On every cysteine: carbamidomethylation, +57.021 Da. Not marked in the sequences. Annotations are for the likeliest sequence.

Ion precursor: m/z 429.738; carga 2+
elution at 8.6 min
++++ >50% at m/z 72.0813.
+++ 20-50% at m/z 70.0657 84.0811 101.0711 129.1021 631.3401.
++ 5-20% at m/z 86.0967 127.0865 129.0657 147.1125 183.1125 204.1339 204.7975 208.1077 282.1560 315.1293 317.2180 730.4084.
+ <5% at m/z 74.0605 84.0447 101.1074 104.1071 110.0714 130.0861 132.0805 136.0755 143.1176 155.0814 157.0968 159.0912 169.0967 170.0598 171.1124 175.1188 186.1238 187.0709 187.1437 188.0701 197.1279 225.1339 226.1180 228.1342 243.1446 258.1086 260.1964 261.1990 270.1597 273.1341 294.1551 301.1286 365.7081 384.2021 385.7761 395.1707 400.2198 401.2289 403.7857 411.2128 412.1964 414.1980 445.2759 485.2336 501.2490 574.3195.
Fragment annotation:
72.0813: V immonium
631.3401: y6
101.0711: a2
129.1021: y1-H2O
84.0811: K-NH3 immonium
129.0657: b2
315.1293: GEQ internal
204.1339: y2
317.2180: y3
86.0967: L/I immonium
730.4084: y7
147.1125: y1
143.1176: AV-CO internal
84.0447: E-H2O immonium
187.0709: GE internal
574.3195: y5
445.2759: y4
101.1074: K immonium
157.0968: VG internal
130.0861: y1-NH3
228.1342: b3
365.7081: y7^2
186.1238: y2-H2O
401.2289: y8^2
414.1980: b5
171.1124: AV internal
258.1086: EQ internal
Peptide: GAVGEQLGK
Assignment confidence: 0.99
Modified residues: none | Molecular formula: C36H63N11O13 | Bond coverage: 8 of 8 | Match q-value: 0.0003 | Source protein: Tripartite motif-containing protein 72 (Trim72, Q1XH17) | Neutral mass: 857.461 Da

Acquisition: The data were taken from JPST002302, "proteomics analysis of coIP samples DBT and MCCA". Species of origin: Mus musculus. Digestion was done with trypsin. Fragmentation was carried out by HCD, with Q Exactive as the instrument.